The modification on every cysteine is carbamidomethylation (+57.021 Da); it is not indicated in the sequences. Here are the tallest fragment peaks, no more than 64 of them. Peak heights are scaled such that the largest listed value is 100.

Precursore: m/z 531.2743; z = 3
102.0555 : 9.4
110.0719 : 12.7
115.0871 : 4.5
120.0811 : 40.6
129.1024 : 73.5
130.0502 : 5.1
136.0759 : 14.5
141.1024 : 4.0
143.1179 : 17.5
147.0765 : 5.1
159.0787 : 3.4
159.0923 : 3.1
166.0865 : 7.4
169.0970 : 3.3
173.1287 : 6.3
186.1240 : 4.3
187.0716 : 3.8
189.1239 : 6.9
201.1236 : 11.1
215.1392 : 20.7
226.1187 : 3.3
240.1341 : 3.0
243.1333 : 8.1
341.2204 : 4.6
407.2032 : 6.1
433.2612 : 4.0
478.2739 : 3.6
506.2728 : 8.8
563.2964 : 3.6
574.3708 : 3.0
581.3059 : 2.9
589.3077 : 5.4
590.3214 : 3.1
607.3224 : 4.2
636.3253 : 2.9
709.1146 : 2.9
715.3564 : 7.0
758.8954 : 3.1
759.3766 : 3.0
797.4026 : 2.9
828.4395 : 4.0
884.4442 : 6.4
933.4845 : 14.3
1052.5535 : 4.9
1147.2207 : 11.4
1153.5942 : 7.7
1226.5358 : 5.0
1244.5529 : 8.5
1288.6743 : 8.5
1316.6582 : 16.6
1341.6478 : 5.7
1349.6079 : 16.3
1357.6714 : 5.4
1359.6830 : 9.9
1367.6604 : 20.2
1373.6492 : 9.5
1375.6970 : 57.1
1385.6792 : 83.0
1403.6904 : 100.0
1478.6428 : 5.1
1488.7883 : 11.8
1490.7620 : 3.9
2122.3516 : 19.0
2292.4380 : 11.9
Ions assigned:
y2 189.1239
y7 797.4026
y8 884.4442
b3 407.2032
b4 506.2728
b5 607.3224
b9 1052.5535
b10 1153.5942
b11 1316.6582
b12 1403.6904
b13^2 758.8954
b5-H2O 589.3077
b12-H2O 1385.6792
a4 478.2739
a12 1375.6970
imm(Y) 136.0759
Assignment: RSYVTTSTRTYSLG, 99%
Mods: none
Formula: C68H110N20O24
Monoisotopic mass: 1590.8002 Da
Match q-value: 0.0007
Order not fixed by the main ion series: R1-Y3, T8-R9

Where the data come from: In terms of species, the sample is from Mus musculus. The sample: extract: 80% acetonitrile supernatant, HLB solid phase extraction, reduced and alkylated peptides. The spectra come from peptides that were not subjected to protease digestion. Instrument: Q Exactive.